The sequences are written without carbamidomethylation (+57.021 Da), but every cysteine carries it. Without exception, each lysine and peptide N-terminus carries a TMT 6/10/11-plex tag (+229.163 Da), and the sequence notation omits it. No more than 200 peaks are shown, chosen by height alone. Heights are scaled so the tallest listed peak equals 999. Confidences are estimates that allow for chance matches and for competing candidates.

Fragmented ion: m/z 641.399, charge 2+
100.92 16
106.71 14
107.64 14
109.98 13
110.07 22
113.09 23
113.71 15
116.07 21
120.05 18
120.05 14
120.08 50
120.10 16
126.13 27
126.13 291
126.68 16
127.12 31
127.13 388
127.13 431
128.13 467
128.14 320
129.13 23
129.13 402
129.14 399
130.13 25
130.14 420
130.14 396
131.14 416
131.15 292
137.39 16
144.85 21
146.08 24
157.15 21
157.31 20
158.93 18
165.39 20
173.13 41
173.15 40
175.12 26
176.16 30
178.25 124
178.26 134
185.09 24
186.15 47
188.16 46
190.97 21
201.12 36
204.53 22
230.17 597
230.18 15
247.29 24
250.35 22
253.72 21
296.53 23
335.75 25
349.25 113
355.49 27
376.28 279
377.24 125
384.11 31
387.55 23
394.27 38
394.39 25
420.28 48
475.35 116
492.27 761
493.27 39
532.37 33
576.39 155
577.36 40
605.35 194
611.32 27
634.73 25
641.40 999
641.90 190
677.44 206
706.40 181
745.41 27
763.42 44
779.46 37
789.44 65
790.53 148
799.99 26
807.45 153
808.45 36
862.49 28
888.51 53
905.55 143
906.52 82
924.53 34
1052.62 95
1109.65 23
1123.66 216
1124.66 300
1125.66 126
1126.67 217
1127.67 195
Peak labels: {"120.08": "imm. F", "126.13": "tag reporter", "126.13": "tag reporter", "127.12": "tag reporter", "127.13": "tag reporter", "127.13": "tag reporter", "128.13": "tag reporter", "128.14": "tag reporter", "129.13": "tag reporter", "129.13": "tag reporter", "129.14": "tag reporter", "130.13": "tag reporter", "130.14": "tag reporter", "130.14": "tag reporter", "131.14": "tag reporter", "131.15": "tag reporter", "173.13": "internal-TV-28", "201.12": "internal-TV", "230.17": "intact tag", "349.25": "a_1", "376.28": "y_1", "377.24": "b_1", "475.35": "y_2", "492.27": "b_2", "493.27": "b_2 13C", "576.39": "y_3", "577.36": "a_3", "605.35": "b_3", "641.40": "prec^2", "641.90": "prec^2 13C", "677.44": "y_4", "706.40": "b_4", "779.46": "a_5", "789.44": "b_5-18", "790.53": "y_5", "807.45": "b_5", "808.45": "b_5 13C", "888.51": "b_6-18", "905.55": "y_6", "906.52": "b_6"}
Interpretation: FDITTVK
Match probability: 0.99
Calculated monoisotopic mass: 1280.7746 Da; Matched intensity: 78%; Cleavages seen: 6 of 6; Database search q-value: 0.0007; Source protein: Pyruvate:ferredoxin oxidoreductase (Dhaf_0054, B8FY18); Protein positions: 793-799; Protein's organism: Desulfitobacterium hafniense; Precursor neutral mass: 1280.783 Da; Residues the ladder does not order: none

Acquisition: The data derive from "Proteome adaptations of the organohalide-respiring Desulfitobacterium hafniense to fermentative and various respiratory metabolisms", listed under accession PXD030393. The sample is from Desulfitobacterium hafniense DCB-2. Sample details: strain: DCB-2; material: cells; extract: OFF-Gel peptide fraction; fraction: 10. Protease: trypsin. How were the spectra acquired? On Orbitrap Fusion Lumos, using HCD.